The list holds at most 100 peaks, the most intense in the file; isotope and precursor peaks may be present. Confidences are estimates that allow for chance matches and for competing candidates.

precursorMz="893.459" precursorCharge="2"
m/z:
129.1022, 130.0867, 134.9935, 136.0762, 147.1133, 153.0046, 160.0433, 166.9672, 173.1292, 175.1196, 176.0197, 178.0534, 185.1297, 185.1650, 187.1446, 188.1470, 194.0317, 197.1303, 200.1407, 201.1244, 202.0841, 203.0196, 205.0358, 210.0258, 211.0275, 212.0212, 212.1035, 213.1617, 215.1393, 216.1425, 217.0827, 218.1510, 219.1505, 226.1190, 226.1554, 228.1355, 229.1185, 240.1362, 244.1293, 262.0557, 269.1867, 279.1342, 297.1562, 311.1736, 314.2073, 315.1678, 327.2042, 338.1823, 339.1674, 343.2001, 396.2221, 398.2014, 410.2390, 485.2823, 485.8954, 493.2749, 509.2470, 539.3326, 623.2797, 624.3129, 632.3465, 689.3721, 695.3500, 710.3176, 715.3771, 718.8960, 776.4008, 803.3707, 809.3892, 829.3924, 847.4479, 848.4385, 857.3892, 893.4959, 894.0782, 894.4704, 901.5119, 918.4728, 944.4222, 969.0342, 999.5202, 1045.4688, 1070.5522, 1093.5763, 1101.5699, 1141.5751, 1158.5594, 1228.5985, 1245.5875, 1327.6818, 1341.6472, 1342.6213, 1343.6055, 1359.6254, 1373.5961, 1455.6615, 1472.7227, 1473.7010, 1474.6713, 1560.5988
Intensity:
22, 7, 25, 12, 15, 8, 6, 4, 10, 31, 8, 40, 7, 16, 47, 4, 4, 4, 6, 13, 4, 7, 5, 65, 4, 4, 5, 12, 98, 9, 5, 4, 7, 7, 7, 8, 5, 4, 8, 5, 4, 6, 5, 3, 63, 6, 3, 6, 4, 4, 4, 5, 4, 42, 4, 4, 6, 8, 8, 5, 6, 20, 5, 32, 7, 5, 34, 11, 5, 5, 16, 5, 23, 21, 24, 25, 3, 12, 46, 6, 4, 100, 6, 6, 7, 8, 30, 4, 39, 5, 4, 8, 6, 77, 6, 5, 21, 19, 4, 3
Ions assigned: 175.1196 y1 +R, 338.1823 y2 +Y, 509.2470 y4 +GN, 710.3176 y6 +SN, 857.3892 y7 +F, 944.4222 y8 +S, 1045.4688 y9 +T, 1158.5594 y10 +L, 1245.5875 y11 +S, 1359.6254 y12 +N, 1472.7227 y13 +I, 215.1393 b2 +TL, 314.2073 b3 +V, 197.1303 b2-H2O, 187.1446 a2, 173.1292 internal-SL-CO, 185.1650 internal-LV-CO, 200.1407 internal-IN-CO, 201.1244 internal-SL, 202.0841 internal-NS, 213.1617 internal-LV, 228.1355 internal-IN, 297.1562 internal-INS-H2O, 315.1678 internal-INS, 327.2042 internal-VIN, 136.0762 Imm-Y, 188.1470 a2 13C, 216.1425 b2 13C
Shortlist:
1. TLVINSLTSFSNGNYR (high)
Molecular formula: C78H124N22O26
Monoisotopic mass: 1784.9057 Da
Explained intensity: 51%
Bond coverage: 12 of 15
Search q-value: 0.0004
Source protein: U3 small nucleolar RNA-associated protein 4 (UTP4, Q06679)
Location: 355-370

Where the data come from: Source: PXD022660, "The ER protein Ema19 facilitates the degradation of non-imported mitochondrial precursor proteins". The study covers Chlamydomonas reinhardtii and Saccharomyces cerevisiae. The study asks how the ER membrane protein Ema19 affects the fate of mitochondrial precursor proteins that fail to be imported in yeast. Sample details: material: cell lysate; medium: full medium with 2% glucose; extract: GFP-Trap co-immunoprecipitation, on-bead tryptic digest. The protein sample was treated with trypsin for digestion. Run on Q Exactive HF. Charge deconvolution was applied to those fragments whose charge was readable.